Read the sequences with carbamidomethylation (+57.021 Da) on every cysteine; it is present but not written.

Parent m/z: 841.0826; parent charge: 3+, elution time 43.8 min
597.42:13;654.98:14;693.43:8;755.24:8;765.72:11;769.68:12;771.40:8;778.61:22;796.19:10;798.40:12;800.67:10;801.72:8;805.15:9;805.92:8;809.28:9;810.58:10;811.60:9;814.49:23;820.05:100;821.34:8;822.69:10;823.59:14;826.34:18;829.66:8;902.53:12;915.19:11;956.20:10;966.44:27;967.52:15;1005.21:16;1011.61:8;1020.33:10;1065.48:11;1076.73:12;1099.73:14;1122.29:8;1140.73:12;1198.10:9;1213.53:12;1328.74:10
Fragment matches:
m/z 597.42: y10++
m/z 654.98: y11++
m/z 693.43: y5
m/z 771.40: b6
m/z 778.61: b13++
m/z 826.34: y14++
m/z 915.19: b16++
m/z 956.20: y16++
m/z 966.44: y8
m/z 967.52: y8 isotope
m/z 1020.33: y17++
m/z 1065.48: y9
m/z 1076.73: y18++
m/z 1140.73: y19++
m/z 1213.53: b10
m/z 1328.74: b11
Candidate: KLQIQCVVEDDKVGTDM(ox)LEER
Match probability: 0.99
Could also be: none
Modifications: oxidation on M17; Precursor error: +2.4 ppm; Backbone bonds with an ion: 11 of 20; From protein: Elongation factor 1-beta (EEF1B2, A0A8P0TTN3); Position in protein: 216-236; Organism: Canis lupus; Stretches of unproven order: K1-L2, V8-D10, G14-D16, M17-R21

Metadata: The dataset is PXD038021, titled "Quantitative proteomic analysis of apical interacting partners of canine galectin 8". Organism of origin: Canis lupus familiaris. Recorded for this sample: treatment: GST-galectin 8 pull-down; extract: apical biotinylation and two-step affinity purification. Protease for the digest: trypsin. Instrument = LTQ Orbitrap Elite; fragmentation = CID. Fragment tolerance: 0.5 m/z.